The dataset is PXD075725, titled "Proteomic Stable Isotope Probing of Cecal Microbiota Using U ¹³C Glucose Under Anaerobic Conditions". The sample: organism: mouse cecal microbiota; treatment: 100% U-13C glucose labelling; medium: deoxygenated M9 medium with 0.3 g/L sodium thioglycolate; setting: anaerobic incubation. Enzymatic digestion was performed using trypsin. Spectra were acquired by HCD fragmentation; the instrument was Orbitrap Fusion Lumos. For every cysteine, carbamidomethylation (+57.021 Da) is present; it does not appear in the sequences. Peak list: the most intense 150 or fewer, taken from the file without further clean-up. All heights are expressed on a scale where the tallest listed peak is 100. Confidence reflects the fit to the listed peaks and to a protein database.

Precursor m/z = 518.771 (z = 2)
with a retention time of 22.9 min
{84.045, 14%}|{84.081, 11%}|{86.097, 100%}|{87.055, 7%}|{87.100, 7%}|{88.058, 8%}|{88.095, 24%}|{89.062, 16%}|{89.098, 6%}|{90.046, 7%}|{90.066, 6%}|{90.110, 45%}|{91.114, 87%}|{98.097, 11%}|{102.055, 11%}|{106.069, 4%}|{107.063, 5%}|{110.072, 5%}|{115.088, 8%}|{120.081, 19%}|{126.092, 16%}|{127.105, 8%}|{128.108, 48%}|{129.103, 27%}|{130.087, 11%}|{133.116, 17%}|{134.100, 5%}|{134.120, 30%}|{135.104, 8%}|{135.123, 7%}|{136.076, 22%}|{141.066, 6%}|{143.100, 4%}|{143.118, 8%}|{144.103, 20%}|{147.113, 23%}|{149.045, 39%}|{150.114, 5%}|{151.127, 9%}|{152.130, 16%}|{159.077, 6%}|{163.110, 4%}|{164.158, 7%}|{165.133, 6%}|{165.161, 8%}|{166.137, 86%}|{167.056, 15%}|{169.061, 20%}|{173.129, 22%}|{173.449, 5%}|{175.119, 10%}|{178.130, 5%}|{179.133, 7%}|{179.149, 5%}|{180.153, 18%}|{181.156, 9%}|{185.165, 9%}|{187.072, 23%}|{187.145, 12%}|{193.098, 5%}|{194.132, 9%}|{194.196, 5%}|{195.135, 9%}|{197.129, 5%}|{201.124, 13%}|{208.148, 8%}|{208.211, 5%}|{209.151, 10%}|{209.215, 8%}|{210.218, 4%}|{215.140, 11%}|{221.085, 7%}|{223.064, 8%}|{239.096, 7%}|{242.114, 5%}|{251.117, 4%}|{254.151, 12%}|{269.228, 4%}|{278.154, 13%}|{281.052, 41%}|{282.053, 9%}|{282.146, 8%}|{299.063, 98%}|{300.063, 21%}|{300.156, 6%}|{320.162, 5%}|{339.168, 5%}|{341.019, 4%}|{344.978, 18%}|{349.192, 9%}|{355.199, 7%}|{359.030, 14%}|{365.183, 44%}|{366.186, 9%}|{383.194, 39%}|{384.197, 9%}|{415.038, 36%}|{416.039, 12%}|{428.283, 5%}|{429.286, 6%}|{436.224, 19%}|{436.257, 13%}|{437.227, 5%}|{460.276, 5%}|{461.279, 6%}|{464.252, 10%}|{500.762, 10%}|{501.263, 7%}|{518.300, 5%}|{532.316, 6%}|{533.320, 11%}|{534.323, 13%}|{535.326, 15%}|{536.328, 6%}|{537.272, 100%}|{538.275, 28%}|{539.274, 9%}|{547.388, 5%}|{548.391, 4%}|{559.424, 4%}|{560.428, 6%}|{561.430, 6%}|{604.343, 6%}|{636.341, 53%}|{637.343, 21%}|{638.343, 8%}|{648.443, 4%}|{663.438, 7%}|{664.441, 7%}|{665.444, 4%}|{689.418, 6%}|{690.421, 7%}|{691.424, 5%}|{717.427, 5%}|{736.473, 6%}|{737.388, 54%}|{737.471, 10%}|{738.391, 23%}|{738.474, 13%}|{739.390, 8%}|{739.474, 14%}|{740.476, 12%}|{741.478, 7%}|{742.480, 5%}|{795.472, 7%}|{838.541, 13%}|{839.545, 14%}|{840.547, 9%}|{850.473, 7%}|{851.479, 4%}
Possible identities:
  EGLTVTSAMK [99%]
Elemental formula: C43H77N11O16S | Intensity explained: 31% | Bond coverage: 8 of 9 | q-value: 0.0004
Annotated peaks:
84.05: immonium E-18
84.08: immonium K-17
86.10: immonium L/I
87.10: immonium L/I isotope
102.06: a1
129.10: y1-18
130.09: y1-17
147.11: y1
159.08: a2
169.06: b2-18
187.07: b2
278.15: y2
282.15: b3-18
300.16: b3
349.19: y3
383.19: b4-18
384.20: b4-18 isotope
436.22: y4
437.23: y4 isotope
537.27: y5
538.28: y5 isotope
539.27: y5 2nd isotope
636.34: y6
637.34: y6 isotope
638.34: y6 2nd isotope
737.39: y7
738.39: y7 isotope
739.39: y7 2nd isotope
850.47: y8
851.48: y8 isotope